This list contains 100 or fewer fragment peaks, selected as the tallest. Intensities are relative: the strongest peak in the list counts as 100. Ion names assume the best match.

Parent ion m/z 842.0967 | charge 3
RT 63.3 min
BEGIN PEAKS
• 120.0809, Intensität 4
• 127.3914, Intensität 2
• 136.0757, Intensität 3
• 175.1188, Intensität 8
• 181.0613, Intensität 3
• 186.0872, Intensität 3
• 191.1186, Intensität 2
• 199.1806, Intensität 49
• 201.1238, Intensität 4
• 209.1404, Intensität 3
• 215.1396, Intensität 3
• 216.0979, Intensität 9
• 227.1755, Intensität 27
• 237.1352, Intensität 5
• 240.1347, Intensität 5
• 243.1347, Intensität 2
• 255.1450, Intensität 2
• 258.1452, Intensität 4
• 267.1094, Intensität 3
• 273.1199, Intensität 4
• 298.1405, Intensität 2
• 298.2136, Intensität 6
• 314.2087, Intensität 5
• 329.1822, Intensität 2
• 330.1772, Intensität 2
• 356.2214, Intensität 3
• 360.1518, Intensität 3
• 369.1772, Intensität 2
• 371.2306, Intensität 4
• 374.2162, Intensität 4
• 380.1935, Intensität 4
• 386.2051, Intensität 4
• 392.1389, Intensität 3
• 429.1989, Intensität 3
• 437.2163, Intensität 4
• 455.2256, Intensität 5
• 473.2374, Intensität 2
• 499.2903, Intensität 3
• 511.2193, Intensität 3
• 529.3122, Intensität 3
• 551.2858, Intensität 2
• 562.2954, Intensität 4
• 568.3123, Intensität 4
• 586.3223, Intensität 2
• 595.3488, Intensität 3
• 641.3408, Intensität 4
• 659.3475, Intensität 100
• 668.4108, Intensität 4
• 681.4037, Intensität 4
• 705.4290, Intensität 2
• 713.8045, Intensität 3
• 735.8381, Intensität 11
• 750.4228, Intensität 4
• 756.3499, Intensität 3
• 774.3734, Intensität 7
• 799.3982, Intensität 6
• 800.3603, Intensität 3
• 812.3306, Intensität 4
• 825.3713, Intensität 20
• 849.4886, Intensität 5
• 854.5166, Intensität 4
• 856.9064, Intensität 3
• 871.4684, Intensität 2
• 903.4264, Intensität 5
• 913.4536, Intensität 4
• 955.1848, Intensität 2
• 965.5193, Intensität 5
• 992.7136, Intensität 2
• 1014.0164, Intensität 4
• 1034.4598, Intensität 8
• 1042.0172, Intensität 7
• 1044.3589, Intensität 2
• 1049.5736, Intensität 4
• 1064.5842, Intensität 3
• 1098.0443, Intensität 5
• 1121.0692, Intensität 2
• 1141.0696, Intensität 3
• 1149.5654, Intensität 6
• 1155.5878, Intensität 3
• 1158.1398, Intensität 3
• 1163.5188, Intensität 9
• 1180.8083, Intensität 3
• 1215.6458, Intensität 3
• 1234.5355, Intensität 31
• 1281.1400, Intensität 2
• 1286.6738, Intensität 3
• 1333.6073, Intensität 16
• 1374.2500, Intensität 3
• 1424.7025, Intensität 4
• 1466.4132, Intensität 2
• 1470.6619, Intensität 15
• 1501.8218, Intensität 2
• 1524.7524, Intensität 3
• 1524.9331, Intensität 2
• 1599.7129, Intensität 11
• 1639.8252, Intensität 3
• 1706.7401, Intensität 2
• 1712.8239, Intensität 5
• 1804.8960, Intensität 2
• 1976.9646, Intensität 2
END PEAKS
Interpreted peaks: 175.1188 y1; 186.0872 int QG; 199.1806 a2; 201.1238 int LS; 209.1404 int HV-CO; 215.1396 int LE-CO; 216.0979 int SQ; 227.1755 b2; 237.1352 int HV; 240.1347 int GSI-H2O; 243.1347 int LE; 258.1452 int GSI; 267.1094 int EH; 273.1199 int SQG; 314.2087 b3; 329.1822 int LSQ; 330.1772 y7^2; 356.2214 int LLE; 360.1518 int SQGS; 371.2306 int GSIL; 374.2162 y4; 380.1935 int LEH; 386.2051 int LSQG; 437.2163 int EHVA; 499.2903 b5; 562.2954 y6; 568.3123 b6-H2O; 586.3223 b6; 641.3408 y7-H2O; 659.3475 y7; 681.4037 b13^2; 735.8381 y14^2; 756.3499 y8-H2O; 774.3734 y8; 800.3603 y15^2; 856.9064 y16^2; 903.4264 y9; 913.4536 y17^2; 1034.4598 y10; 1042.0172 y20^2; 1149.5654 y22^2; 1163.5188 y11; 1234.5355 y12; 1333.6073 y13; 1470.6619 y14; 1599.7129 y15; 1712.8239 y16
Leading candidate: LLSQGSILLEHVAEMEDPSTGAAR, 99%
Modifications: none
Chemical formula: C107H178N30O38S
Precursor error: +1.7 ppm
Matched intensity: 70%
Protein match: Hexokinase-3 (HK3, P52790)
Species: Homo sapiens
Precursor neutral mass: 2523.268 Da
Order taken from the database: S19-T20, G21-A23

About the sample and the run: Biological source: Homo sapiens. Sample details: clinical group: histologically normal; time: adult; material: monocytes; extract: basic reversed-phase peptide fractionation; method: basic reversed-phase fractionation, LTQ Orbitrap Elite; fraction: 22. The spectra were recorded with HCD fragmentation.